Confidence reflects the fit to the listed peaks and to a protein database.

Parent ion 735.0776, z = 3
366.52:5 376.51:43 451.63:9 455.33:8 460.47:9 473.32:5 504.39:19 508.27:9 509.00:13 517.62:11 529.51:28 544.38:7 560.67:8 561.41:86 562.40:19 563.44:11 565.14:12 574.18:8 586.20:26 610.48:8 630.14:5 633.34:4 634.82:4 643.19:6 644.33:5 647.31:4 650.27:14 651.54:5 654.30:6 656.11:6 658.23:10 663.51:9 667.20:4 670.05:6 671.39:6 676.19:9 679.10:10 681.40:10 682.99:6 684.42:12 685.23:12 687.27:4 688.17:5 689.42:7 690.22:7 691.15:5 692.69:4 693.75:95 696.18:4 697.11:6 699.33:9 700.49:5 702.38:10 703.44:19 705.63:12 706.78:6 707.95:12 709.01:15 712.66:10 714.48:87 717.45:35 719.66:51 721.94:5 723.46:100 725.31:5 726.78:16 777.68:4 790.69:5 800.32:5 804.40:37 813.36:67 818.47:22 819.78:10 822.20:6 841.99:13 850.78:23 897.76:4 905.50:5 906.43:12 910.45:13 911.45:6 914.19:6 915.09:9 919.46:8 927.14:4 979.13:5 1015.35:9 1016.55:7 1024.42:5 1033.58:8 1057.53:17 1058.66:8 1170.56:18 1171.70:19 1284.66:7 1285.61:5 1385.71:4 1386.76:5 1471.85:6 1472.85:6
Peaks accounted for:
376.51: y1
504.39: y2
561.41: y3
818.47: y5
919.46: y6
460.47: y6(2+)
1033.58: y7
517.62: y7(2+)
647.31: y9(2+)
777.68: y11(2+)
650.27: b4
910.45: b6
1057.53: b7
529.51: b7(2+)
1170.56: b8
586.20: b8(2+)
1284.66: b9
1385.71: b10
693.75: b10(2+)
1472.85: b11
850.78: b13(2+)
544.38: y3-NH3
714.48: y4-NH3
508.27: y7-H2O(2+)
684.42: b10-H2O(2+)
813.36: b12-H2O(2+) or b12-NH3(2+)
562.40: y3 iso1
911.45: b6 iso1
1058.66: b7 iso1
1285.61: b9 iso1
1386.76: b10 iso1
Rank 1: [TMT6plex]-GYISPYFINTSK[Acetyl]GQK[TMT6plex] (prob. 0.99)
Modified residues: a TMT 6/10/11-plex tag on the N-terminus, acetylation on K12 and a TMT 6/10/11-plex tag on K15; Precursor mass error: +0.9 ppm; Explained intensity: 49%; Bonds covered: 10 of 14; Order taken from the database: G1-S4, P5-Y6

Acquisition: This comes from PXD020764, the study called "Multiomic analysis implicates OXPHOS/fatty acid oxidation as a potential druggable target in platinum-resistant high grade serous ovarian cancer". Source organism: Homo sapiens. Experimental condition: material: cells; health: high grade serous ovarian cancer; extract: acetyl-lysine peptide enrichment (acetylome); multiplexed conditions: cell line pairs (platinum-sensitive and resistant), carboplatin 8 h, 24 h or vehicle, plus bridge channel. The proteins underwent trypsin digestion. MS instrument: Orbitrap Fusion | fragmentation: CID. The fragment scans are low resolution (about ±0.5 m/z).